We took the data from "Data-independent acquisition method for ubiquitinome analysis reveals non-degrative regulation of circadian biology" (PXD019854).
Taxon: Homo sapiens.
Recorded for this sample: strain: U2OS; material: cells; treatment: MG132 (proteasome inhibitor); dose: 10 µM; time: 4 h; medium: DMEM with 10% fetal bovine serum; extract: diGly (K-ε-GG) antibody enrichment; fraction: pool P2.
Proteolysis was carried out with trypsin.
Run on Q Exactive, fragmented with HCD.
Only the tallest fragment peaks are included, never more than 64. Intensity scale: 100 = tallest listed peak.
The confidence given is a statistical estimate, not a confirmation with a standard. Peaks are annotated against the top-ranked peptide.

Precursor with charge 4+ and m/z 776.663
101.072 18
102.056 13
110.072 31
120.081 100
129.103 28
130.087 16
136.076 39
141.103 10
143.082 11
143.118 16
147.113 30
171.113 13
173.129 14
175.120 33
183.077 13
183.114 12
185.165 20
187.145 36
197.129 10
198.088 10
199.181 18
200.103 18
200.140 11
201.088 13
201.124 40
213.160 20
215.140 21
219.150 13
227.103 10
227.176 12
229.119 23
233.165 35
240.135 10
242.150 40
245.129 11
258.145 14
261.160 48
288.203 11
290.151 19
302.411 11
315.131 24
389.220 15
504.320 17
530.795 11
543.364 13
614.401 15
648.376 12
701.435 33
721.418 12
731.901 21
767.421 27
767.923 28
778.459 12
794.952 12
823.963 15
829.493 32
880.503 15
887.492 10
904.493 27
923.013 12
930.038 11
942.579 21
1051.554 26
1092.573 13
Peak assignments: y1 = 147.11; y9 = 1092.57; y13++ = 731.90; y14++ = 767.42; y15++ = 823.96; y16++ = 880.50; y17++ = 930.04; b2 = 200.10; b3 = 315.13; y1-H2O = 129.10; y1-NH3 = 130.09; y2-NH3 = 258.15; b2-NH3 = 183.08; Imm-Q = 101.07; Imm-E = 102.06; y14++ iso1 = 767.92
Matches:
1. AQDIEAGDGTTSVVIIAGSLLDSC(+57.02)TKLLQK	90%
Elemental formula: C132H227N35O48S
Precursor neutral mass: 3102.623 Da
Order taken from the database: A1-Q2, I4-V13, G18-L21, D22-Q29